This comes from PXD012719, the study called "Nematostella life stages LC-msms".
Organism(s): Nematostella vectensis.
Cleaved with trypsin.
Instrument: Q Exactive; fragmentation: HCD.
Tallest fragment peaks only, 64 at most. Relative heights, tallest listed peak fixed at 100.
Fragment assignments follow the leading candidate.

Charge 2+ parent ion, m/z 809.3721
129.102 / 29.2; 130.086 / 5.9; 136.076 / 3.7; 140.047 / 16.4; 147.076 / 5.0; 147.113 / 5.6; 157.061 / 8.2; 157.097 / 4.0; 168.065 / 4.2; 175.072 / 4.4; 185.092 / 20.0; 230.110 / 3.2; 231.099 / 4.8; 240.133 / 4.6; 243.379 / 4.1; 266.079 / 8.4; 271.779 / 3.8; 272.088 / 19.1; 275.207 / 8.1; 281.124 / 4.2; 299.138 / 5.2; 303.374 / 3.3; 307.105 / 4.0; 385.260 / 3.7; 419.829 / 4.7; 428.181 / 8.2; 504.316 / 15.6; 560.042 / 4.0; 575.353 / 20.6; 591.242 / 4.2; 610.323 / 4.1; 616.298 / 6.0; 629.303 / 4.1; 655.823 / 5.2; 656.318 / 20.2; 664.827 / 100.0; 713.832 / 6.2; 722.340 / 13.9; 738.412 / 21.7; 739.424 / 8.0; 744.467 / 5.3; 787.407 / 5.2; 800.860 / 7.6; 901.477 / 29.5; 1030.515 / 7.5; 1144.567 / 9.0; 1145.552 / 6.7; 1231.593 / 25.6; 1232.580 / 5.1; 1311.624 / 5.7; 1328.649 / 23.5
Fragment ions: y11 2+ at 664.827; y7 at 901.477; y1-H2O at 129.102; y10 at 1231.593; y11 at 1328.649; y6 at 738.412; y5 at 575.353; y11-NH3 2+ at 656.318; PS internal at 185.092; b3-H2O at 272.088; y4 at 504.316; y12 2+ at 722.340; y9 at 1144.567; b2-H2O at 157.061; y2 at 275.207; p-NH3 2+ at 800.860; y8 at 1030.515; y12-NH3 2+ at 713.832; y10 2+ at 616.298; y1-NH3 at 130.086; y11-NH3 at 1311.624; y1 at 147.113; y11-H2O 2+ at 655.823; a2 at 147.076; b2 at 175.072; PSNEY internal at 591.242; PS-CO internal at 157.097; imm(Y) at 136.076
Candidate: SSDPSNEYYATQKK (0.99)
Elemental formula: C69H104N18O27
Monoisotopic mass: 1616.7318 Da
Explained intensity: 78%
Cleavages seen: 11 of 13
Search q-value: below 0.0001
Source protein: Histidine kinase/HSP90-like ATPase domain-containing protein (NEMVEDRAFT_v1g181671, A7RT97)
Precursor neutral mass: 1616.730 Da
Residues whose order the peaks leave open: T11-Q12